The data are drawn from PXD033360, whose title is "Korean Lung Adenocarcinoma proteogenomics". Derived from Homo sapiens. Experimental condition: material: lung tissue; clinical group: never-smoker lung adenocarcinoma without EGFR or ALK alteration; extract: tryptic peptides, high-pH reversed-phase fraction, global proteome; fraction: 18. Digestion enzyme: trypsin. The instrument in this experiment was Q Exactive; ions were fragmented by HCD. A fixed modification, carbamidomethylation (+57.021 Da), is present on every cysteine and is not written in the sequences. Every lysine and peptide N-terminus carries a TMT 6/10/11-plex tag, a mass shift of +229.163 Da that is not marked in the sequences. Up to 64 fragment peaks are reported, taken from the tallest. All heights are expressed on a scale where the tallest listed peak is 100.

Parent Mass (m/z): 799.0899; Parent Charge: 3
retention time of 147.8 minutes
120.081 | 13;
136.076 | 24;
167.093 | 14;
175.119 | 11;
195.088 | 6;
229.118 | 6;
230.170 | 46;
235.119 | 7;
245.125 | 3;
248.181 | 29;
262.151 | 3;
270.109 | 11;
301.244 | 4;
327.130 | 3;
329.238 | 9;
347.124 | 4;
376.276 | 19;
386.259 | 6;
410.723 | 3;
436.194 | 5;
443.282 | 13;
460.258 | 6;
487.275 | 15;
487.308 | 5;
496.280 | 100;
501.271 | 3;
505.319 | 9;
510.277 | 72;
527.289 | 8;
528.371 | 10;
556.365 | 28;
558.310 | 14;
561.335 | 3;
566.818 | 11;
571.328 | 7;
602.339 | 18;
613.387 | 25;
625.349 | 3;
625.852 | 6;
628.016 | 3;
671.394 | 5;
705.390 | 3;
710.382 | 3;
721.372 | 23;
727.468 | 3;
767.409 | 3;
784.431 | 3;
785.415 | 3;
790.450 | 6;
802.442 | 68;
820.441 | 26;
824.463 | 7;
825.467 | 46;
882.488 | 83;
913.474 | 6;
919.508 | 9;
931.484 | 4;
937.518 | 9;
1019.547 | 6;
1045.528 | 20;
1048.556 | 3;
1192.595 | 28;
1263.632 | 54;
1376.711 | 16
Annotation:
- y(1)+ +R, 175.119
- y(2)+ +S, 262.151
- y(5)+ +SLV, 561.335
- y(7)+ +GS, 705.390
- y(8)+ +P, 802.442
- y(9)+ +E, 931.484
- y(10)+ +N, 1045.528
- y(11)+ +F, 1192.595
- y(12)+ +A, 1263.632
- y(13)+ +I, 1376.711
- b(1)+ +V, 329.238
- b(2)+ +G, 386.259
- b(3)+ +G, 443.282
- b(4)+ +I, 556.365
- b(5)+ +G, 613.387
- b(7)+ +PD, 825.467
- b(8)+ +G, 882.488
- b(9)+ +H, 1019.547
- b(9)++, 510.277
- b(10)++ +I, 566.818
- b(11)++ +A, 602.339
- y(2)-NH3+, 245.125
- y(8)-H2O+, 784.431
- y(8)-NH3+, 785.415
- y(9)-H2O+, 913.474
- b(9)-H2O++, 501.271
- a(1)+, 301.244
- a(4)+, 528.371
- internal GH-CO, 167.093
- internal GH, 195.088
- internal GPD, 270.109
- internal GPDG, 327.130
- immonium F, 120.081
- whole tag, 230.170
Putative IDs:
- VGGIGPDGHIAFNEPGSSLVSR (firm)
PTMs: only the fixed ones | Elemental formula: C102[13C]4H168N29[15N]O33 | Intensity explained: 64% | Residues the ladder does not order: P6-D7, G16-S17, S18-V20